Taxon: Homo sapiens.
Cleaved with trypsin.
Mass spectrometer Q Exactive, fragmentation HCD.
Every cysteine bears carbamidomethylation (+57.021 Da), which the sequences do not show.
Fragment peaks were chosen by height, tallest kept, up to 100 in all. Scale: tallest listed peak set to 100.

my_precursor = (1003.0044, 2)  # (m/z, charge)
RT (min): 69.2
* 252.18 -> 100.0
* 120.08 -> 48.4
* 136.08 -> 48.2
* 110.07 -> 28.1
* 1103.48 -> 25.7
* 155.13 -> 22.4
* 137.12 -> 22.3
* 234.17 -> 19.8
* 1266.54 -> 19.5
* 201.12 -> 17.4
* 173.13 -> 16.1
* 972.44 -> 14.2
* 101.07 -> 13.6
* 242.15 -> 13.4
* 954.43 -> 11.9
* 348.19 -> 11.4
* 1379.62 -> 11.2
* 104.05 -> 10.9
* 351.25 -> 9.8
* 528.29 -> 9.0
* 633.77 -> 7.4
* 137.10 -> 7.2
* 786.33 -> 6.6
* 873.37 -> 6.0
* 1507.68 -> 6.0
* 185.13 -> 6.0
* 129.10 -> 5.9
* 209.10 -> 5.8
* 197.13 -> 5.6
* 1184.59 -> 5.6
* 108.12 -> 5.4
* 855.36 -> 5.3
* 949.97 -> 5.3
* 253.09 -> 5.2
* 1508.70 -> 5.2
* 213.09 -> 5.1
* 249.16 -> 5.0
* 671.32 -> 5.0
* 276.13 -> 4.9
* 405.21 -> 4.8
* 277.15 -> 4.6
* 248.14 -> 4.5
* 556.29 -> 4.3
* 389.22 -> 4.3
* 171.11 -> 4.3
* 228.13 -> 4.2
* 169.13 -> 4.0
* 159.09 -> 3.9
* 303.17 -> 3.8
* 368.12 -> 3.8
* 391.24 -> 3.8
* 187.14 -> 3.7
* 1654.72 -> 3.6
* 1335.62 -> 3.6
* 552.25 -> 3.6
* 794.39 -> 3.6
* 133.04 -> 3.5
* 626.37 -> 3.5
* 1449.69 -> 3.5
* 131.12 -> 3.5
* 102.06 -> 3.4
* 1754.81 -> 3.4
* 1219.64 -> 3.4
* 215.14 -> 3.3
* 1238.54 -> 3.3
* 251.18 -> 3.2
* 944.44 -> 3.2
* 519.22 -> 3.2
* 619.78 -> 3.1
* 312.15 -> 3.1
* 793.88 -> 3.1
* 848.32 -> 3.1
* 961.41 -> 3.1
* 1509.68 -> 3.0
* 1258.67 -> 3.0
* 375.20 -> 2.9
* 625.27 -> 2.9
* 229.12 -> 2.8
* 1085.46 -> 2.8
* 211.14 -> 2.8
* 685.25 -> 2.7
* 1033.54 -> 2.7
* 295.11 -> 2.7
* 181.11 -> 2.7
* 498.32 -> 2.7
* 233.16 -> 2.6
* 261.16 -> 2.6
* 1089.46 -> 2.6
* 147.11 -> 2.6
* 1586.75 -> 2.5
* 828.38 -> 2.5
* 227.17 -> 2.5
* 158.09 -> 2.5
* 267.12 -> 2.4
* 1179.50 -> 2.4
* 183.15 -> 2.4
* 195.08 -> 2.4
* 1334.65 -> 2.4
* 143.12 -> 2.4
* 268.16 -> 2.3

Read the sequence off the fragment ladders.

The precursor at m/z 1003.0044, charge 2+, has a neutral mass of 2003.994 Da.

The y series goes from the C-terminus, and its starting value is water plus a proton (19.018):
y1 155.13: +136.11 = K(+8.01)
y2 252.18: +97.05 = P
y3 351.25: +99.07 = V
y4 498.32: +147.07 = F
y5 626.37: +128.05 = Q
y 1219.64: +593.27 = a gap that this step does not resolve
y 1449.69: +230.05 = perhaps D + D
y 1586.75: +137.06 = H
Interval from the last y ion to the full peptide (MH+): 418.25 = a gap that this step does not resolve

The b ladder begins at 1.007 (a proton) and is read from the N-terminus:
b2 201.12: +200.11 = possibly L/I + S, or T + V (order not shown)
b3 348.19: +147.07 = F
b5 556.29: +208.10 = possibly A + H (order not shown)
b6 671.32: +115.03 = D
b7 786.33: +115.01 = D
b8 873.37: +87.04 = S
b9 972.44: +99.07 = V
b10 1103.48: +131.04 = M
b11 1266.54: +163.06 = Y
b12 1379.62: +113.08 = L/I
b13 1507.68: +128.06 = Q

b 348.19 plus y 1586.75 differs from the neutral mass plus two protons by 71.07 = A

Putting the steps together: [gap 200.11]FAHDDSVMYLQFVPK[Label:13C(6)15N(2)]. This is not a full sequence. Any L could be I.

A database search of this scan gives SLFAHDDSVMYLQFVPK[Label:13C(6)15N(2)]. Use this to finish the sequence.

200.11 = SL (calculated 200.116)
Whole peptide: calculated 2003.991 Da, measured 2003.994.

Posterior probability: 99%
Fragment assignments: y_1+ at 155.13 | y_2+ at 252.18 | y_3+ at 351.25 | y_4+ at 498.32 | y_5+ at 626.37 | y_10+ at 1219.64 | y_12+ at 1449.69 | y_13+ at 1586.75 | y_13++ at 793.88 | b_2+ at 201.12 | b_3+ at 348.19 | b_5+ at 556.29 | b_6+ at 671.32 | b_7+ at 786.33 | b_8+ at 873.37 | b_9+ at 972.44 | b_10+ at 1103.48 | b_10++ at 552.25 | b_11+ at 1266.54 | b_11++ at 633.77 | b_12+ at 1379.62 | b_13+ at 1507.68 | y_1-H2O+ at 137.12 | y_2-H2O+ at 234.17 | b_8-H2O+ at 855.36 | b_9-H2O+ at 954.43 | b_10-H2O+ at 1085.46 | a_2+ at 173.13 | a_5+ at 528.29 | a_9+ at 944.44 | a_11+ at 1238.54 | internal-VP-CO at 169.13 | internal-AH-CO at 181.11 | internal-VP at 197.13 | internal-AH at 209.10 | internal-LF-CO at 233.16 | internal-LQ at 242.15 | internal-QF-CO at 248.14 | internal-YL-CO at 249.16 | internal-HD at 253.09 | internal-LF at 261.16 | internal-MY-CO at 267.12 | internal-QF at 276.13 | internal-YL at 277.15 | internal-MY at 295.11 | internal-HDD at 368.12 | internal-QFV at 375.20 | internal-LQF at 389.22 | internal-YLQ at 405.21 | Q immonium at 101.07 | M immonium at 104.05 | H immonium at 110.07 | F immonium at 120.08 | Y immonium at 136.08 | y_13++ isotope at 794.39